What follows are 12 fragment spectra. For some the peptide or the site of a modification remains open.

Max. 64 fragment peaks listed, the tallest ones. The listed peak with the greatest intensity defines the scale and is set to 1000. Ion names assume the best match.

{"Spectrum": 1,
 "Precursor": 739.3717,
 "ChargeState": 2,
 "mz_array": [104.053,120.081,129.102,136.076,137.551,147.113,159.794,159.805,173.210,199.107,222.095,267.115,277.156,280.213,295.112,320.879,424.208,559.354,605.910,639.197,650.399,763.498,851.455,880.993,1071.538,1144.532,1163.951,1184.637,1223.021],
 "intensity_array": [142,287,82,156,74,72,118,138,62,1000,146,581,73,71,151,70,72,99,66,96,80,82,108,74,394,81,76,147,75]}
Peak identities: -
Putative peptide: unidentified
Neutral mass: 1476.729 Da

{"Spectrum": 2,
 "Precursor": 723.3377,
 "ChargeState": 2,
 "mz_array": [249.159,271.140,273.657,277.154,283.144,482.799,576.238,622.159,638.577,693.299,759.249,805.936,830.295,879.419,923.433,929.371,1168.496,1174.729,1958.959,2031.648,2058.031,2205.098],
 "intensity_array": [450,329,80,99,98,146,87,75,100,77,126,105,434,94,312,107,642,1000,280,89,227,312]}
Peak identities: -
Putative peptide: not identified
Neutral mass: 1444.661 Da

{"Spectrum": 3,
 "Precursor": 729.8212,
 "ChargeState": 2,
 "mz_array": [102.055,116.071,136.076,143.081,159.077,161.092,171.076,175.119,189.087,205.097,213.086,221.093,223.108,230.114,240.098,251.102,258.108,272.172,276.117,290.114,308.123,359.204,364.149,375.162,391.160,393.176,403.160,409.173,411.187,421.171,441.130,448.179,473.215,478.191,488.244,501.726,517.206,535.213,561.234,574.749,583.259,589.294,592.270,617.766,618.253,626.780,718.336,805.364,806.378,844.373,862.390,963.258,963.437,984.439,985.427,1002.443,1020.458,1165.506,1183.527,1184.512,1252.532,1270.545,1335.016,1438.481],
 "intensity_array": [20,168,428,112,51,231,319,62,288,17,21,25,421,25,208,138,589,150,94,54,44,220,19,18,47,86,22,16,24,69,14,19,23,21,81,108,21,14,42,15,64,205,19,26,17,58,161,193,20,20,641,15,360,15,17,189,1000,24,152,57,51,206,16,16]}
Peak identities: -
Putative peptide: unidentified
Neutral mass: 1457.628 Da

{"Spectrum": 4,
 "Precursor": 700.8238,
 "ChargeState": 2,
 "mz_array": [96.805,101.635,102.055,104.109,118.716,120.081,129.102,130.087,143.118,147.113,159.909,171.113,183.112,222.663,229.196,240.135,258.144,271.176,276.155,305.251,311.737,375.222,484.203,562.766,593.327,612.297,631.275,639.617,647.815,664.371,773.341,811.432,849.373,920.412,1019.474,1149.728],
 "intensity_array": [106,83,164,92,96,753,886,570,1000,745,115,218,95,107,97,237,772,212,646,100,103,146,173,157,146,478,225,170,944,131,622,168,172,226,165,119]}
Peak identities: -
Putative peptide: not identified
Neutral mass: 1399.633 Da

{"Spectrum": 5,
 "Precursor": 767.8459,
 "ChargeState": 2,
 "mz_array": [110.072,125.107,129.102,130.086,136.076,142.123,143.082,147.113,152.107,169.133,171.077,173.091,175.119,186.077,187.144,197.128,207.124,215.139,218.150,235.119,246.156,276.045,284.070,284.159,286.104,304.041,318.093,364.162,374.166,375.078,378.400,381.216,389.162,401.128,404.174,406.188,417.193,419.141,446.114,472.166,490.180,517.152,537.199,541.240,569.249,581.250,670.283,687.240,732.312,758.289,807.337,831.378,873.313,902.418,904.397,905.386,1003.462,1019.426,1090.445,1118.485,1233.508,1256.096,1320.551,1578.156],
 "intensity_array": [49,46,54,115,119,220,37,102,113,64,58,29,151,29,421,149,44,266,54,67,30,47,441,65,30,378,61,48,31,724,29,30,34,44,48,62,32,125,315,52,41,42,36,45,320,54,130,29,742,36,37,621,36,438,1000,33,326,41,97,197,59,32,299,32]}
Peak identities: -
Putative peptide: none found
Neutral mass: 1533.677 Da

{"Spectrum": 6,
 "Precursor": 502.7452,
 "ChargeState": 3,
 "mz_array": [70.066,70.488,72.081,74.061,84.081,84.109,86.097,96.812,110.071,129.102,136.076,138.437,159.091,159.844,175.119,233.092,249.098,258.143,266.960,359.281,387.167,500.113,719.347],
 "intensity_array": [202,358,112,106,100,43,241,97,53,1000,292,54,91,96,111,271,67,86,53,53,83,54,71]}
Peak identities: -
Putative peptide: unknown
Neutral mass: 1505.214 Da

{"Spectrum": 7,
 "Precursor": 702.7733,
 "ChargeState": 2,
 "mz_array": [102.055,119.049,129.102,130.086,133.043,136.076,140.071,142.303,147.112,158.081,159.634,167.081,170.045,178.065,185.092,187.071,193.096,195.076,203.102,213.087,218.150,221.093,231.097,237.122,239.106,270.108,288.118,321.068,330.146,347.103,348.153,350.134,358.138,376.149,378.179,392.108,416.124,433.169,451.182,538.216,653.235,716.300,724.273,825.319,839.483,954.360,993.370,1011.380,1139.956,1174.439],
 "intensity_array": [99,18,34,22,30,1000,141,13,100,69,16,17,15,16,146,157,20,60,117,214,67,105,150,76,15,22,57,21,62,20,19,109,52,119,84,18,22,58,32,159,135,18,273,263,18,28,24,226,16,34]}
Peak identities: -
Putative peptide: unassigned
Neutral mass: 1403.532 Da

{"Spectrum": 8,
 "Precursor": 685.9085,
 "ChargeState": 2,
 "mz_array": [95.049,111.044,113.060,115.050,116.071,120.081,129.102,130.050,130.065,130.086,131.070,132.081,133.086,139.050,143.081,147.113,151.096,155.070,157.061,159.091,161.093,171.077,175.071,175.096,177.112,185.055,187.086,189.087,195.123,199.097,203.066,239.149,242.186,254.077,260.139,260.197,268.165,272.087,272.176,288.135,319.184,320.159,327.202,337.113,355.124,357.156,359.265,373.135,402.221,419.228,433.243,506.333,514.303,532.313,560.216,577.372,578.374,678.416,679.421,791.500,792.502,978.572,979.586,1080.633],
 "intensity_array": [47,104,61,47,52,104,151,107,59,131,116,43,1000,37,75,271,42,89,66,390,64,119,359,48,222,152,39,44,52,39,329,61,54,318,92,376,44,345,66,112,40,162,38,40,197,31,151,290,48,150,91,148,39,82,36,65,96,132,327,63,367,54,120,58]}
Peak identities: -
Putative peptide: none found
Neutral mass: 1369.802 Da

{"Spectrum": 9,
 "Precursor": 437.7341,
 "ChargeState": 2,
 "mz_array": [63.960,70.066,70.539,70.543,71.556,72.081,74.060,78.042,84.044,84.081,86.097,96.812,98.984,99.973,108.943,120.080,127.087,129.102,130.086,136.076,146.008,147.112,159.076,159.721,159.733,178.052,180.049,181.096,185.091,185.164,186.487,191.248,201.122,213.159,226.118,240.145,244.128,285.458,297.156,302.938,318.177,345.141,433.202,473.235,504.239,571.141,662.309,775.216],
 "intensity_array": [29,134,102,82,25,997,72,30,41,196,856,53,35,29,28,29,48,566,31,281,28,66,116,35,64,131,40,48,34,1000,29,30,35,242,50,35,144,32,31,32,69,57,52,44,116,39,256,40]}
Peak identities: -
Putative peptide: unknown
Neutral mass: 873.454 Da

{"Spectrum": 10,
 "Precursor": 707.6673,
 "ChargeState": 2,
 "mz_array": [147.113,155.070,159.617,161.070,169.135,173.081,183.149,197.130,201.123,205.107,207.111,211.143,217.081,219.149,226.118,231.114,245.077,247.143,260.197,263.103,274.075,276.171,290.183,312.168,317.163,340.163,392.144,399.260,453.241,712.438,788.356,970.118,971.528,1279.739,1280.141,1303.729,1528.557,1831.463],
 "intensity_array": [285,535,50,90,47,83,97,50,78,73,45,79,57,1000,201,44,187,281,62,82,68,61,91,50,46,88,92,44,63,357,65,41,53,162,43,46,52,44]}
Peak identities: -
Putative peptide: no peptide assigned
Neutral mass: 1413.320 Da

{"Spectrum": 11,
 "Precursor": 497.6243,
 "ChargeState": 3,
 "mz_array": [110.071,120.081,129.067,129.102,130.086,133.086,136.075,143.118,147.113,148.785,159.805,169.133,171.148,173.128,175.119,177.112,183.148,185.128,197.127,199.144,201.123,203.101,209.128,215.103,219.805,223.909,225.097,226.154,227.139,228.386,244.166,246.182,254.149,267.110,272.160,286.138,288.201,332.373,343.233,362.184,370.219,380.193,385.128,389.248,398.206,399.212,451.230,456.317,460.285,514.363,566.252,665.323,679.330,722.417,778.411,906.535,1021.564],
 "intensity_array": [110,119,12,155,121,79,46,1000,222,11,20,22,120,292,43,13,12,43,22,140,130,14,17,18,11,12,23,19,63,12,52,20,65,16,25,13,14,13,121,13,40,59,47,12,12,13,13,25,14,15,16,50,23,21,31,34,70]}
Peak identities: -
Putative peptide: unidentified
Neutral mass: 1489.851 Da

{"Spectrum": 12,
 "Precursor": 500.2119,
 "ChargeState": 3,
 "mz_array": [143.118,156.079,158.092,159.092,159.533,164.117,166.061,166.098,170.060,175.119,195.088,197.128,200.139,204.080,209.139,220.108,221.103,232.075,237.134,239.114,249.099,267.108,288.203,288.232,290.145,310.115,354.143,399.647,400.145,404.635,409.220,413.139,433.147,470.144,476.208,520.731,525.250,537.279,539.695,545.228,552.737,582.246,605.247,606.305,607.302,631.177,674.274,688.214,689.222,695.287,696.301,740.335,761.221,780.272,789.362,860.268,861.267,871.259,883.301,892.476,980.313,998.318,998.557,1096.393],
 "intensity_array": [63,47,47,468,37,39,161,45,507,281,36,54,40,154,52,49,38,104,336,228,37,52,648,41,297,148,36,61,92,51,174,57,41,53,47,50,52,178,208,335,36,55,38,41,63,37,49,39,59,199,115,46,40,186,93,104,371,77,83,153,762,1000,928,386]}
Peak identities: -
Putative peptide: unknown
Neutral mass: 1497.614 Da

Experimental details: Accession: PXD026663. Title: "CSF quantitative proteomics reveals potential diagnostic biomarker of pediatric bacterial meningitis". Species sampled: Homo sapiens. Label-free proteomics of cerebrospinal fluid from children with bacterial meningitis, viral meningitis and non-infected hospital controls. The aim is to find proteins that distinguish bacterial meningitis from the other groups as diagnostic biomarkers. Enzyme: trypsin. These spectra were measured on Q Exactive. Fragments with a clear isotope pattern were recalculated as singly charged ions.